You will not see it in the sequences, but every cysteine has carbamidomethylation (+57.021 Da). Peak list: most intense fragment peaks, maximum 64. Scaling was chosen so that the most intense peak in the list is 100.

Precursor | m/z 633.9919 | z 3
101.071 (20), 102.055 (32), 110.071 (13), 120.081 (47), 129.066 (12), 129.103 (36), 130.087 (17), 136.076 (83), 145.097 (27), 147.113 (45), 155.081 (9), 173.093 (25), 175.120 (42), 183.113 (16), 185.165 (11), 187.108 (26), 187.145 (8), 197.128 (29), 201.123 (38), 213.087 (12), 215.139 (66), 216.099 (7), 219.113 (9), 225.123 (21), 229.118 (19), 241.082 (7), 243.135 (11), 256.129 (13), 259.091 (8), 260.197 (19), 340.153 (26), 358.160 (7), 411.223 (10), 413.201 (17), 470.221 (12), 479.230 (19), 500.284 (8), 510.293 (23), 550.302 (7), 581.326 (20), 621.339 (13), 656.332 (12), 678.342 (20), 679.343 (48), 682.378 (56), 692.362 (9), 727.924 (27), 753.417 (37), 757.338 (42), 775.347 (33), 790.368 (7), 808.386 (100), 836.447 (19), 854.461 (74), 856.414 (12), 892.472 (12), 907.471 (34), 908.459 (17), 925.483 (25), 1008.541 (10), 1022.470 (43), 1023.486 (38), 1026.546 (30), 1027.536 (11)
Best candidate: Q(+0.98)TLSSQEVTATATASYLK (tentative, 60%) / QTLSSQ(+0.98)EVTATATASYLK (speculative, 35%)
These differ only in where the modification sits.
Species: Trypanosoma brucei
Interpreted peaks under the best match: imm(Q) 101.071; a1+ 102.055; y1-H2O+ 129.103; y1-NH3+ 130.087; imm(Y) 136.076; int. TA-CO 145.097; y1+ 147.113; int. TA-H2O 155.081; int. TA 173.093; int. LS-H2O 183.113; int. TL-CO 187.145; int. TL-H2O 197.128; int. LS 201.123; b2-H2O+ 213.087; int. TL 215.139; int. SQ 216.099; int. EV 229.118; y2+ 260.197; b4-H2O+ 413.201; y4+ 510.293; y5+ 581.326; y6+ 682.378; y7+ 753.417; b7-H2O+ 757.338; b7+ 775.347; y8-H2O+ 836.447; y8+ 854.461; y10-H2O+ 1008.541; y10+ 1026.546

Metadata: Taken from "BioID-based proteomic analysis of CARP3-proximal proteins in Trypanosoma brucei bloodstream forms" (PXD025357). The sample was obtained from Trypanosoma brucei. The sample: material: cells; time: bloodstream form. For digestion, trypsin was used. Spectra from Q Exactive. The peak lists were processed by MaxQuant, which moves fragments of known charge to their 1+ m/z.